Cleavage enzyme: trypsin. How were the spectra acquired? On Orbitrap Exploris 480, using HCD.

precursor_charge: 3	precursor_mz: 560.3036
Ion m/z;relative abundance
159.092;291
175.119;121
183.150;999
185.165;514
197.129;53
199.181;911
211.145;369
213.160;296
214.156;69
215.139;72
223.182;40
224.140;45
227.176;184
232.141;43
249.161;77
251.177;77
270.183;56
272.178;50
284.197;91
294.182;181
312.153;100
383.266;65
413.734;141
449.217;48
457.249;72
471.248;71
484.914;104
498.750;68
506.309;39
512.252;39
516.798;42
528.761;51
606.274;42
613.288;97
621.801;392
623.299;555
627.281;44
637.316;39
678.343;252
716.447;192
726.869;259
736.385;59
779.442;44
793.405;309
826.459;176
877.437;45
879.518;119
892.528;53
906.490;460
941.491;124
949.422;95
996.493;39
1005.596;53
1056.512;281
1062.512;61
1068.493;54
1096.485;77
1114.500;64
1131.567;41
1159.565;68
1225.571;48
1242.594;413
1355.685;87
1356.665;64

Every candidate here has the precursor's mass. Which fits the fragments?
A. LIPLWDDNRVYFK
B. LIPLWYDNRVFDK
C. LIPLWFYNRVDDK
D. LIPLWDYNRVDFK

A, sequence LIPLWDDNRVYFK.

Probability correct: 99%
Annotated peaks:
m/z 159.092: W immonium
m/z 199.181: a2
m/z 227.176: b2
m/z 294.182: y2
m/z 413.734: y6^2
m/z 457.249: y3
m/z 471.248: y7^2
m/z 484.914: y11^3
m/z 512.252: PLWD internal
m/z 528.761: y8^2
m/z 613.288: y9-17^2
m/z 621.801: y9^2
m/z 627.281: PLWDD internal
m/z 678.343: y10^2
m/z 726.869: y11^2
m/z 826.459: y6
m/z 941.491: y7
m/z 1056.512: y8
m/z 1225.571: y9-17
m/z 1242.594: y9
m/z 1355.685: y10
Probable second peptide in the scan: LVLGLPMYGR/2 at m/z 559.82, with y1 175.119, b2 213.160, y2 232.141, b4 383.266, y5 623.299, y6 736.385, y7 793.405, y8 906.490